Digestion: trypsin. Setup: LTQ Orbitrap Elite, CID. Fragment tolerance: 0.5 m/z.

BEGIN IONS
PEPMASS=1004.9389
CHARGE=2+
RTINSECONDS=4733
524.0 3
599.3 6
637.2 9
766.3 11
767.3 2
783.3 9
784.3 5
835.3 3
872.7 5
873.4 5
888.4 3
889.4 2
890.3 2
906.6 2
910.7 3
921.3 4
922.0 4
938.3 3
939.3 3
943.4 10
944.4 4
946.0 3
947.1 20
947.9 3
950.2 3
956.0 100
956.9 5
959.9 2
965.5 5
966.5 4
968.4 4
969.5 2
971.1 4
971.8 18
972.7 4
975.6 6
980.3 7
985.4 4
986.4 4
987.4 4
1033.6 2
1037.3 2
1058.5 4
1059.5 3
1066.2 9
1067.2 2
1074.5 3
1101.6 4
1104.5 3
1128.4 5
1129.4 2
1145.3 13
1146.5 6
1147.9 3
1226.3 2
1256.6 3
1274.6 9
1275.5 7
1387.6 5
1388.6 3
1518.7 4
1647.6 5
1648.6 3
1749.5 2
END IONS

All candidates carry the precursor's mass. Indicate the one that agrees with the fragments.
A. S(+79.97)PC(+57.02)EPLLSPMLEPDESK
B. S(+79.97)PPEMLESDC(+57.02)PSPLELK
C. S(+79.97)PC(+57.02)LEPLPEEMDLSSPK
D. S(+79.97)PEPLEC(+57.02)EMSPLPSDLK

It's B: S(+79.97)PPEMLESDC(+57.02)PSPLELK. Tally of matched b and y ions: 2 for A, 14 for B, 3 for C and 5 for D.

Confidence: secure, 99%
Peak annotations:
b5-H3PO4 524.0
y5 599.3
b6-H3PO4 637.2
b7-H3PO4 or y7-NH3 766.3
y7 783.3
y7 isotope 784.3
y8 943.4
y8 isotope 944.4
prec-H3PO4²⁺ 956.0
b9-H3PO4 968.4
b9-H3PO4 isotope 969.5
y9 1058.5
y9 isotope 1059.5
b9 1066.2
b9 isotope 1067.2
y10 1145.3
y10 isotope 1146.5
b10 1226.3
y11 1274.6
y11 isotope 1275.5
y12 1387.6
y12 isotope 1388.6
y13 1518.7
y14 1647.6
y14 isotope 1648.6
b15 1749.5